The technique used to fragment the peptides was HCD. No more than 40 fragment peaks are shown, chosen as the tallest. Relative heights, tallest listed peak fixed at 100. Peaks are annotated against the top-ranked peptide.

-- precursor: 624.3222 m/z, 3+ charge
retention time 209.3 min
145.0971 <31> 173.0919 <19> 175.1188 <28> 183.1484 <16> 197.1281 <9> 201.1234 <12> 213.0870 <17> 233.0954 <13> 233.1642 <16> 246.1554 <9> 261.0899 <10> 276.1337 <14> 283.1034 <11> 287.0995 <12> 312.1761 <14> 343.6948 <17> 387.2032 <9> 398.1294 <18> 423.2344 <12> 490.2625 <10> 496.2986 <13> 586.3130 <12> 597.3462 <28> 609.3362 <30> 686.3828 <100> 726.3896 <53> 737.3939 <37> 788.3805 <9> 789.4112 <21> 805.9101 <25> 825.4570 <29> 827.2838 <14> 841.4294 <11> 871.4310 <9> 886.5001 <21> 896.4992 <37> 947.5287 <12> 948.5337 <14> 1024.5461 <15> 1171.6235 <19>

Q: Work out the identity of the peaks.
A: 175.1188 is y1+, 312.1761 is y2+, 496.2986 is y4+, 597.3462 is y5+, 726.3896 is y6+, 825.4570 is y7+, 896.4992 is y8+, 1024.5461 is y9+, 1171.6235 is y10+, 586.3130 is y10++, 173.0919 is b2+, 145.0971 is a2+, 287.0995 is int(GND), 423.2344 is int(TAIH)

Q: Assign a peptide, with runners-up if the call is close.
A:
- TAQGNDIFQAVETAIHR (0.99)

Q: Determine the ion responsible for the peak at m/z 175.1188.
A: The ion y1+ gives the peak at m/z 175.1188; it corresponds to the last residue (R), charge 1+.